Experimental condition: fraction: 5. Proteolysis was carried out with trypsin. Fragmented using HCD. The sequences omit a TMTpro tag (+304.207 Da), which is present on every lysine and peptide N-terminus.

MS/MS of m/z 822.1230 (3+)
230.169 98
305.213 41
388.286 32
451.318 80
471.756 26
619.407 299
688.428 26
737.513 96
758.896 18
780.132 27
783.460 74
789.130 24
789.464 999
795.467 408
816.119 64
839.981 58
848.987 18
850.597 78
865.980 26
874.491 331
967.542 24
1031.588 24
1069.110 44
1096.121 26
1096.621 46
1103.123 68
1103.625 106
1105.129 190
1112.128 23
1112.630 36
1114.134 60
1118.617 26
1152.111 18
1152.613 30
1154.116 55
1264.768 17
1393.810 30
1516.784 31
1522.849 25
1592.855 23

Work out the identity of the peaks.
451.32: y1 +K, 619.41: y3 +PA, 471.76: y5²⁺ +RS[Phospho], 737.51: b1 +K, 850.60: b2 +L, 1264.77: b6, 1393.81: b7 +E, 1522.85: b8 +E, 839.98: b9²⁺ +R, 688.43: y4-H3PO4, 1516.78: y11-H3PO4, 758.90: y11-H3PO4²⁺, 874.49: b10-H3PO4²⁺, 789.46: precursor-H3PO4³⁺, 816.12: precursor-H2O³⁺, 305.21: whole tag

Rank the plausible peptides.
KLPTSEEERS[Phospho]PAK [0.99]

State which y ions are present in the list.
y1, y3 and y5.